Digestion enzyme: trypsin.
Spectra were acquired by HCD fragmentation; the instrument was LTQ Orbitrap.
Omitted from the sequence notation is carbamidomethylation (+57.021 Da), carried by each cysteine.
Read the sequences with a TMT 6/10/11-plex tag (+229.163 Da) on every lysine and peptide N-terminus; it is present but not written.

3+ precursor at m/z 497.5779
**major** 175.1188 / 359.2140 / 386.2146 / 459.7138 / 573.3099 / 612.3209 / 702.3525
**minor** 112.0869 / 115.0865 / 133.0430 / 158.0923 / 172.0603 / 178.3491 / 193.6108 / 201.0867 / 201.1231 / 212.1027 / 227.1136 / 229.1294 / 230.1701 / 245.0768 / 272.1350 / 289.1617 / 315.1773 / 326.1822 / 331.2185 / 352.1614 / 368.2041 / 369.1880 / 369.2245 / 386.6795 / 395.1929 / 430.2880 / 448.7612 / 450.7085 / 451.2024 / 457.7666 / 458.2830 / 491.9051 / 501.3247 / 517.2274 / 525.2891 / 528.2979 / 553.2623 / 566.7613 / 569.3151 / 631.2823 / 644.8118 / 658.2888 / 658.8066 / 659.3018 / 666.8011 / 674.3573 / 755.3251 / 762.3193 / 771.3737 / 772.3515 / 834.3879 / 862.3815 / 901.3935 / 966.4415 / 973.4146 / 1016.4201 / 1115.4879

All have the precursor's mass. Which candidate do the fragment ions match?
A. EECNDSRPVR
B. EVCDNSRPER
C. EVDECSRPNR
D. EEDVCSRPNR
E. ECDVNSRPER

Final answer: C, EVDECSRPNR. The counts of b and y ions that match are 5 for A, 6 for B, 16 for C, 12 for D and 4 for E.

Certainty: very strong, 99%
Ions assigned: 175.1188 is y1, 289.1617 is y2, 386.2146 is y3, 193.6108 is y3^2, 315.1773 is y5^2, 395.1929 is y6^2, 459.7138 is y7^2, 517.2274 is y8^2, 566.7613 is y9^2, 359.2140 is b1, 458.2830 is b2, 573.3099 is b3, 702.3525 is b4, 862.3815 is b5, 553.2623 is b7^2, 658.8066 is b9^2, 158.0923 is y1-NH3, 272.1350 is y2-NH3, 368.2041 is y3-H2O, 369.1880 is y3-NH3, 525.2891 is y4-NH3, 612.3209 is y5-NH3, 771.3737 is y6-H2O, 772.3515 is y6-NH3, 386.6795 is y6-NH3^2, 901.3935 is y7-NH3, 450.7085 is y7-H2O^2, 451.2024 is y7-NH3^2, 1016.4201 is y8-NH3, 1115.4879 is y9-NH3, 331.2185 is a1, 430.2880 is a2, 674.3573 is a4, 834.3879 is a5, 491.9051 is precursor-NH3^3, 212.1027 is int. PN, 245.0768 is int. DE, 112.0869 is R-NH3 immonium, 133.0430 is C(cam) immonium, 230.1701 is whole tag